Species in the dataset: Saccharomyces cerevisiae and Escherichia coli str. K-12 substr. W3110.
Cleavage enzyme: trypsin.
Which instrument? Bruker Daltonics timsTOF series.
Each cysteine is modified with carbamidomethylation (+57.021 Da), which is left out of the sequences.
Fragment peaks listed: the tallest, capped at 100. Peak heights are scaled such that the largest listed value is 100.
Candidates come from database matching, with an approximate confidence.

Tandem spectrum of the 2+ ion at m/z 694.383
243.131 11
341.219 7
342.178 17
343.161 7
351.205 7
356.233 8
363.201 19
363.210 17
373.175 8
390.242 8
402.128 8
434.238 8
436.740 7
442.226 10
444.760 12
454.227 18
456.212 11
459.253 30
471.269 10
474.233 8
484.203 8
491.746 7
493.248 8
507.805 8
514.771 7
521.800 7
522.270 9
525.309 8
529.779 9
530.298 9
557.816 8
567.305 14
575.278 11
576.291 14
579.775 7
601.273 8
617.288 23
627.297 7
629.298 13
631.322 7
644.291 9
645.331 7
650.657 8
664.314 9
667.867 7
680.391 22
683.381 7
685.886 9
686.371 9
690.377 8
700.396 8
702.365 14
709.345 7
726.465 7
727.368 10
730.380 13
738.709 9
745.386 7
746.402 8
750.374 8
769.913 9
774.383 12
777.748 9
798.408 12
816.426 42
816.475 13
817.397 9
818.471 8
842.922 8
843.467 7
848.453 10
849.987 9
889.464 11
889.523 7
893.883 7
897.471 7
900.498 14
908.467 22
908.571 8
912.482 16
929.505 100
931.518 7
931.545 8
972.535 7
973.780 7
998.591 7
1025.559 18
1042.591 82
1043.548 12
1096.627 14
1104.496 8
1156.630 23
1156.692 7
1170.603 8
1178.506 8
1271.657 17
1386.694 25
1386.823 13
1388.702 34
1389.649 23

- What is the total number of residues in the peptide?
  The peptide has 13 residues.

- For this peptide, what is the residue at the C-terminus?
  Valine (V).

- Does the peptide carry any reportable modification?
  None.

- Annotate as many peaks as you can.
  y5 459.253; y7 700.396; y10 1025.559; b3 363.201; b5 575.278; b7 816.426; b8 929.505; b9 1042.591; b9 2+ 521.800; b11 1156.630; y5-NH3 442.226; y11-H2O 1170.603; b7-H2O 798.408; b8-NH3 912.482; internal IIGG 341.219; internal IGGN 342.178; internal PDLQ 454.227; internal PDLQII 680.391

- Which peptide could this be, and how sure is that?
  AKYPDLQIIGGNV
ID confidence: 0.99